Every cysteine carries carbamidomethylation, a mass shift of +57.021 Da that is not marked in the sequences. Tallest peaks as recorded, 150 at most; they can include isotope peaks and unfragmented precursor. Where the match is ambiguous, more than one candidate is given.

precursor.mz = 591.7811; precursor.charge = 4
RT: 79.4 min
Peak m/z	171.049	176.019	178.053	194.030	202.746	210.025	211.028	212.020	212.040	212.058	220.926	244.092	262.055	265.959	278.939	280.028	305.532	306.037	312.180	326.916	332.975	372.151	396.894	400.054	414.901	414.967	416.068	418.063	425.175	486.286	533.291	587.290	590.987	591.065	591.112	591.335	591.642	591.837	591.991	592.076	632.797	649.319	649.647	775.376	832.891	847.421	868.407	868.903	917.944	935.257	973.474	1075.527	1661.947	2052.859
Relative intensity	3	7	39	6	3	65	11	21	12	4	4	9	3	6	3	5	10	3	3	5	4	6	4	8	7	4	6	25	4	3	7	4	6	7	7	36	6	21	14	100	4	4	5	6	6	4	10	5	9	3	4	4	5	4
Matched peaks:
868.407 y15^2+
917.944 y16^2+
533.291 y4
832.891 y14^2+
775.376 y13^2+
868.903 y15^2+ iso1
1075.527 y9
847.421 y7
Suggested sequence: SADQQVADMKQSLDNAEEEKK
Probability correct: 90%
Mods: none
Formula: C95H158N28O40S
Monoisotopic mass: 2363.0911 Da
Precursor mass error: +1.8 ppm
Cleavages seen: 7 of 20
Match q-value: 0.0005
Precursor neutral mass: 2363.095 Da
Residues the ladder does not order: S1-Q5, M9-S12, L13-D14, N15-E17, E18-K21

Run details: Organism(s): Arabidopsis thaliana. Immunoprecipitation and mass spectrometry of Pol IV complexes from Arabidopsis flowers. NRPD1-3xFLAG variants (wild type, CYC to AAA, YPMF to AAAA) were expressed in nrpd1-3 mutants to test association with CLSY proteins. Non-transgenic wild type controls were used for CLSY IPs. Conditions of this sample: material: flowers, immunoprecipitated. Enzyme used for proteolysis: trypsin. The measurements were made on Q Exactive.